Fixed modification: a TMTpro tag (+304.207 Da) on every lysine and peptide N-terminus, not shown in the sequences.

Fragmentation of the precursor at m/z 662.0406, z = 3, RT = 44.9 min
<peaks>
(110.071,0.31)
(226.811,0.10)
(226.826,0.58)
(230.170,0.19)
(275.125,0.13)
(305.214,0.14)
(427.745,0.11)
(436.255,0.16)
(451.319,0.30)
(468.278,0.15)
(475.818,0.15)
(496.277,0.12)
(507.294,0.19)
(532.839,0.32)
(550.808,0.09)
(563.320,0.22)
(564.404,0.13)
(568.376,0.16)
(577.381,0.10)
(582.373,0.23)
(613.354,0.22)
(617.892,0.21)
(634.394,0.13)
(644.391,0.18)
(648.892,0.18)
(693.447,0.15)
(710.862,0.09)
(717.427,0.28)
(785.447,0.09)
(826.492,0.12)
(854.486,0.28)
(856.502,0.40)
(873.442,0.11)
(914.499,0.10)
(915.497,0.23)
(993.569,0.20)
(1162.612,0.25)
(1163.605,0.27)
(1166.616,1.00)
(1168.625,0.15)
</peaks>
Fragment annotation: {"451.32": "y1 +K", "564.40": "y2 +L", "693.45": "y3 +E", "856.50": "y4 +Y", "993.57": "y5 +H", "436.26": "b1 +M", "507.29": "b2 +A", "717.43": "b4 +PI", "854.49": "b5 +H", "427.75": "b5^2", "496.28": "b6^2 +H", "710.86": "b9^2 +HYE", "826.49": "a5", "110.07": "H immonium", "305.21": "cleaved tag"}
Proposed peptides:
1) MAPIHHHYELK - 99%
Modified residues: only the fixed ones
Elemental formula: C79[13C]14H144N20[15N]4O21S
Bonds covered: 9 of 10
Precursor neutral mass: 1983.100 Da
Order not fixed by the main ion series: P3-I4

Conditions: Digestion of the proteins employed trypsin. The instrument was Orbitrap Fusion Lumos.